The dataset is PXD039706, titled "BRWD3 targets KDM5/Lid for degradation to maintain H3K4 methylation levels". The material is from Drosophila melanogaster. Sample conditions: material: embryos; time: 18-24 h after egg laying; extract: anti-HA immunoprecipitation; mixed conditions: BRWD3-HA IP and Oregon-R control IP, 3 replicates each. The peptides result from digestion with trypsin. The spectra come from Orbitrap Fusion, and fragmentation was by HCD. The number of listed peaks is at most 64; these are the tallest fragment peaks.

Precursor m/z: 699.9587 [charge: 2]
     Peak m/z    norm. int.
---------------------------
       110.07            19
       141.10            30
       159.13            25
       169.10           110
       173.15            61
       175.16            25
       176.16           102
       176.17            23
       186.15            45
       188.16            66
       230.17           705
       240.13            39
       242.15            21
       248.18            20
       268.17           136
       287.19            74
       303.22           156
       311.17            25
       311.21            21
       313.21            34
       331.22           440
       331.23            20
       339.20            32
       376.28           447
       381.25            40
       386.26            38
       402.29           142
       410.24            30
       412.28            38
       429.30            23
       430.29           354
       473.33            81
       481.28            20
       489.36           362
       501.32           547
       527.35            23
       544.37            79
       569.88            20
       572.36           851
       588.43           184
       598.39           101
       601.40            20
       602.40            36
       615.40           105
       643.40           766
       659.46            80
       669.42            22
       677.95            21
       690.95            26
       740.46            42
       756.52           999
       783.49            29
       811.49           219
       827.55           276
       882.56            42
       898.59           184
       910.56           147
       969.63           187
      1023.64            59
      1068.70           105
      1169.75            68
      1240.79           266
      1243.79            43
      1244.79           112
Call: (tmt)-TVAAAPAVLK(tmt) 0.99
Modified residues: a TMT 6/10/11-plex tag on the N-terminus and a TMT 6/10/11-plex tag on K10
Monoisotopic mass: 1397.9012 Da
Intensity explained: 85%
Cleavages seen: 9 of 9
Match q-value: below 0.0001
Protein's organism: Drosophila melanogaster
Neutral mass: 1397.903 Da
Assigned peaks: 756.52 is y(5) | 572.36 is b(4) | 643.40 is b(5) | 230.17 is tag ion | 501.32 is b(3) | 376.28 is y(1) | 331.22 is b(1) | 489.36 is y(2) | 430.29 is b(2) | 827.55 is y(6) | 811.49 is b(7) | 969.63 is y(8) | 898.59 is y(7) | 588.43 is y(3) | 303.22 is a(1) | 910.56 is b(8) | 402.29 is a(2) | 268.17 is PAV internal | 169.10 is AP internal | 615.40 is a(5) | 1068.70 is y(9) | 473.33 is a(3) | 659.46 is y(4) | 544.37 is a(4) | 1023.64 is b(9) | 740.46 is b(6) | 882.56 is a(8) | 381.25 is PAVL internal | 240.13 is AAP internal | 412.28 is b(2)-H2O | 339.20 is APAV internal | 141.10 is AP-CO internal | 783.49 is a(7) | 690.95 is p-H2O(2+) | 311.17 is AAAP internal | 242.15 is VAA internal